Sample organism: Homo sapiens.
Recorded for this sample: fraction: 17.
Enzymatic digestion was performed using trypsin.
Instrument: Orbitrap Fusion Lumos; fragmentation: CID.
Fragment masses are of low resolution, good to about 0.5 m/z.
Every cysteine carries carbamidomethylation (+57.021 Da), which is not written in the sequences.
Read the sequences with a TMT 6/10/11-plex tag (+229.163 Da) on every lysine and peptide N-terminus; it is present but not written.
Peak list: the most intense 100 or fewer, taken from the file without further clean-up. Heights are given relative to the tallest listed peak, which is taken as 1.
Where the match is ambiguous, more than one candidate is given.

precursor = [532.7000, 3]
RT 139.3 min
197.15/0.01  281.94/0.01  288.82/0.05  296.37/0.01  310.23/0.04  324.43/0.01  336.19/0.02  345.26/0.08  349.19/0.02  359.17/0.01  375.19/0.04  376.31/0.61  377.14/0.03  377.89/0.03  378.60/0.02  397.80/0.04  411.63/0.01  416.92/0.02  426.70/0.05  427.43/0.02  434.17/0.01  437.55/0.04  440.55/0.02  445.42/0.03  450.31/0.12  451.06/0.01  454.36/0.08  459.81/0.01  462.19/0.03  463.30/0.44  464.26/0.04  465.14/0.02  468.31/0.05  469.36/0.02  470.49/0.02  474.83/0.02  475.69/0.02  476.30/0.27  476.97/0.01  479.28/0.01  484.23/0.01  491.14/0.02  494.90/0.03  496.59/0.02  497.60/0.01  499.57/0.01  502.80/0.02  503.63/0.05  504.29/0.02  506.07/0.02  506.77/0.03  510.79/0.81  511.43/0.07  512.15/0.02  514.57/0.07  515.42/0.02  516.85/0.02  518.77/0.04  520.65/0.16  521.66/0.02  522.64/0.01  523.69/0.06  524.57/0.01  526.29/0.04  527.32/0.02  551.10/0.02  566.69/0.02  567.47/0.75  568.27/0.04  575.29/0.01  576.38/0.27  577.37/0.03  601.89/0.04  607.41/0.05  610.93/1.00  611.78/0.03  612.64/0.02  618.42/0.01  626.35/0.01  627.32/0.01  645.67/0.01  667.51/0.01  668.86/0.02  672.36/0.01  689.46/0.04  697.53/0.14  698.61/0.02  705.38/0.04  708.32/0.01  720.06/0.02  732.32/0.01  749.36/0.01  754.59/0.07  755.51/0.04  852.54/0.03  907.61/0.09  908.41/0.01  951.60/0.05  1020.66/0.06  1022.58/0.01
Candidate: QIILPLIISK (confident)
Mods: only the fixed ones | Chemical formula: C71[13C]8H140N14[15N]2O17 | Calculated monoisotopic mass: 1595.0791 Da | Share of listed intensity explained: 65% | Backbone bonds with an ion: 7 of 9 | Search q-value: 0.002 | Protein match: Acetyl-coenzyme A transporter 1 (SLC33A1, O00400) | Protein positions: 356-365 | Protein's organism: Homo sapiens | Measured neutral mass: 1595.078 Da | Peptide ends: one end was not made by the enzyme | Residues whose order the peaks leave open: Q1-I3
Peak identities:
| m/z | ion |
|---|---|
| 345.26 | y4(2+) |
| 376.31 | y1 |
| 377.14 | y1 iso1 |
| 397.80 | b5(2+) |
| 450.31 | y6(2+) |
| 463.30 | y2 |
| 464.26 | y2 iso1 |
| 506.77 | y7(2+) |
| 510.79 | b7(2+) |
| 567.47 | b8(2+) |
| 576.38 | y3 |
| 577.37 | y3 iso1 |
| 610.93 | b9(2+) |
| 689.46 | y4 |
| 697.53 | b4 |
| 698.61 | b4 iso1 |
| 907.61 | b6 |
| 1020.66 | b7 |